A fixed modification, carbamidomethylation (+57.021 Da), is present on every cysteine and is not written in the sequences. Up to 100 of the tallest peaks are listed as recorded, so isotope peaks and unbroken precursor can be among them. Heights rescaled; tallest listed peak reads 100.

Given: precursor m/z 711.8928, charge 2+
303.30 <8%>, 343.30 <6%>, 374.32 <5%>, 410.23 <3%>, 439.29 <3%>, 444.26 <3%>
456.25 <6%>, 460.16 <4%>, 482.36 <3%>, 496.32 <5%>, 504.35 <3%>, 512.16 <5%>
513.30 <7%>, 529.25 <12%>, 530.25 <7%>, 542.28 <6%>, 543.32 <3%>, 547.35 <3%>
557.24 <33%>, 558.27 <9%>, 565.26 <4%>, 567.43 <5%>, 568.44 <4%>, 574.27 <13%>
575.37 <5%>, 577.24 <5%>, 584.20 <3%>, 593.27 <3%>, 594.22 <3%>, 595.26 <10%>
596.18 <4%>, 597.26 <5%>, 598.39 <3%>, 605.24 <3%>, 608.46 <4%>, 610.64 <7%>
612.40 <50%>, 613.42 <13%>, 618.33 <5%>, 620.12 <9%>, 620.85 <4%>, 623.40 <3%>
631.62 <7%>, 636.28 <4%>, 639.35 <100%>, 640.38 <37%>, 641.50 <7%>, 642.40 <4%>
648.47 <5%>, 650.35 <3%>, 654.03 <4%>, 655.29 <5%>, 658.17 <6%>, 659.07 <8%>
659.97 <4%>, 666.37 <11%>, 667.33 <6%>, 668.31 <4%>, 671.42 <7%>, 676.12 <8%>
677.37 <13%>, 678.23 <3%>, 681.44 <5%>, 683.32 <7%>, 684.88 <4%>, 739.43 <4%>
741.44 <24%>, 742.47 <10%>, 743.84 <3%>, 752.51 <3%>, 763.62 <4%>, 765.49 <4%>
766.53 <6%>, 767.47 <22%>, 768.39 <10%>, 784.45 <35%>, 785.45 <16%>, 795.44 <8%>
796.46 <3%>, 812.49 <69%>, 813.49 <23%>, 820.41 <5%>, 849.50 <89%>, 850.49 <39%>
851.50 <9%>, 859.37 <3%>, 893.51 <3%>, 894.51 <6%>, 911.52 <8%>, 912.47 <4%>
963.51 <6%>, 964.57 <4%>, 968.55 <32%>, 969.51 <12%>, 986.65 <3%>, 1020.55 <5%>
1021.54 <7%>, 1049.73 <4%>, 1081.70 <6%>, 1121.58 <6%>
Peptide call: LAFAGNPLPPAAQR
Certainty: firm, 99%
Molecular formula: C65H103N19O17; Calculated monoisotopic mass: 1421.7779 Da; Error: -4.8 ppm; Explained intensity: 44%; Bonds covered: 9 of 13; Species: Pseudomonas putida; Observed mass: 1421.771 Da
Interpreted peaks:
ion	m/z
y2	303.30
y3	374.32
b5	460.16
y5	542.28
b6-NH3	557.24
b6-NH3 iso1	558.27
b6	574.27
b6 iso1	575.37
y12++	620.12
y6	639.35
y6 iso1	640.38
b7	671.42
y7	752.51
b8-NH3	767.47
b8-NH3 iso1	768.39
b8	784.45
b8 iso1	785.45
y8	849.50
y8 iso1	850.49
y9	963.51
y9 iso1	964.57
y10	1020.55

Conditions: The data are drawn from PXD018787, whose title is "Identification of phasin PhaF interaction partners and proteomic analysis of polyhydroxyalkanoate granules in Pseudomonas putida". The sample originates from Pseudomonas putida KT2440. Sample conditions: strain: KT2440; material: PHA granules; medium: M63 nitrogen-limited minimal medium with 15 mM sodium octanoate; time: 24 hours; extract: sucrose gradient granule isolation. Enzyme: trypsin. Acquired on LTQ Orbitrap Velos with CID. MS2 resolution: low (0.5 m/z tolerance).